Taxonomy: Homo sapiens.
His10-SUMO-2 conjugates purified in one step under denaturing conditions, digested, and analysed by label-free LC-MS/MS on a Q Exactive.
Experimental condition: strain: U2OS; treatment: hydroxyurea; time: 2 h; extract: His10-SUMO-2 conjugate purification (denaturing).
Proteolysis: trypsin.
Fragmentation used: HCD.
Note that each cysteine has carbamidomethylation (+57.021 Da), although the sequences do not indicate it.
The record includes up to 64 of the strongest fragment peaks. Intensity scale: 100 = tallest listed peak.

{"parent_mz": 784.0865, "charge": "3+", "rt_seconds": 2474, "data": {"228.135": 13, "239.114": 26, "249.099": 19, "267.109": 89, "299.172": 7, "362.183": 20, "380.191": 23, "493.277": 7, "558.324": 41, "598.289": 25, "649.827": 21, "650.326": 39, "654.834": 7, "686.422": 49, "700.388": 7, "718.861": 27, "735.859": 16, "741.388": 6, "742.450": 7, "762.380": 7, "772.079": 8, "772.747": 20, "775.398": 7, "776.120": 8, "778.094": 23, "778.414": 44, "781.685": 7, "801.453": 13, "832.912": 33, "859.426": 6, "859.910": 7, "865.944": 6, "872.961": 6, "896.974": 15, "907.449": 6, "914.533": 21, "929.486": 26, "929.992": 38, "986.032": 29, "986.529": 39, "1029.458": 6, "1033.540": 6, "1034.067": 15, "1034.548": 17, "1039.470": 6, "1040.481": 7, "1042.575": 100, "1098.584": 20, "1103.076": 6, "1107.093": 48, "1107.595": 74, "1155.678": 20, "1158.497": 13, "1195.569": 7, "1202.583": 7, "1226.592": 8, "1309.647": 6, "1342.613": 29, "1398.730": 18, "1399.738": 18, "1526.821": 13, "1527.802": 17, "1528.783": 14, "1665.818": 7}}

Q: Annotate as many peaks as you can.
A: y6 = 558.324; y7 +K = 686.422; y8 +D = 801.453; y9 +L = 914.533; y10 +Q = 1042.575; y11 +L = 1155.678; y13 +ED = 1399.738; y13++ = 700.388; y14++ +R = 778.414; y17++ +NST = 929.486; y18++ +L = 986.032; y20++ +EL = 1107.093; b2 +HE = 267.109; b3 +L = 380.191; b4 +L = 493.277; b10 = 1195.569; b10++ = 598.289; b11++ +L = 654.834; b12++ +Q = 718.861; b13++ +L = 775.398; b14++ +D = 832.912; b15++ +K = 896.974; y19-NH3++ = 1034.067; y20-NH3++ = 1098.584; b2-H2O = 249.099; b3-H2O = 362.183; a2 = 239.114; parent-H2O+++ = 778.094; int LN = 228.135; y17++ iso1 = 929.992; y18++ iso1 = 986.529; y20++ iso1 = 1107.595

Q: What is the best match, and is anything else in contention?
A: HELLNSTREDLQLDKPASGVK
Chance of being right: 99%